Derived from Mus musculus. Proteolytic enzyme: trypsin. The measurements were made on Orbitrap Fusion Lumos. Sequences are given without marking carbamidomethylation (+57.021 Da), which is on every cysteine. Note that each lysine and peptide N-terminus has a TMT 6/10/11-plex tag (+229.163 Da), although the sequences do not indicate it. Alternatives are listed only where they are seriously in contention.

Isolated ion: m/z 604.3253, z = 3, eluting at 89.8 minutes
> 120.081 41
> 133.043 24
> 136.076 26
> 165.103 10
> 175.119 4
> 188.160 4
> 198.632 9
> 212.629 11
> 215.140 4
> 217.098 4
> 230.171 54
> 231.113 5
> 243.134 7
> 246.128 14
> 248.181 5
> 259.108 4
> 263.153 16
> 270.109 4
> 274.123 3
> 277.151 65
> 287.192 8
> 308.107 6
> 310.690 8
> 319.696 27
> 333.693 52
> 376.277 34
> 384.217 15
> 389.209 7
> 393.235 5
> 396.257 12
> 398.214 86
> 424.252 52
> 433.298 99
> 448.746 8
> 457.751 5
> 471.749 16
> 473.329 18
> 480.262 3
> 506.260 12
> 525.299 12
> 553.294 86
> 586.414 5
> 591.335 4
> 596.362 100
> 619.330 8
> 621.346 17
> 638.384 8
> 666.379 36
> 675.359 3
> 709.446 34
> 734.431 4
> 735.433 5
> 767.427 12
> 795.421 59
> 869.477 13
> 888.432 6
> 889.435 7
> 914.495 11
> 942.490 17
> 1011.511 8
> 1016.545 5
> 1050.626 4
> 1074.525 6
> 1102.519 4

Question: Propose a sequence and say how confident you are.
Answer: GHELEFCLYGK
Conf.: almost certain

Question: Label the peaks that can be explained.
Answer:
120.081 → imm. F
133.043 → imm. C(cam)
136.076 → imm. Y
212.629 → b2++
215.140 → internal EL-CO
230.171 → tag ion
243.134 → internal EL
246.128 → internal CL-CO
274.123 → internal CL
277.151 → b3++
287.192 → b1
308.107 → internal FC
333.693 → b4++
376.277 → y1
389.209 → b5-H2O++
396.257 → a2
398.214 → b5++
424.252 → b2
433.298 → y2
471.749 → b6++
525.299 → a3
553.294 → b3
596.362 → y3
638.384 → a4
666.379 → b4
709.446 → y4
767.427 → a5
795.421 → b5
869.477 → y5
914.495 → a6
942.490 → b6
1016.545 → y6
1074.525 → a7
1102.519 → b7

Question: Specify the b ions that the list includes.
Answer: b1, b2, b3, b4, b5, b6 and b7.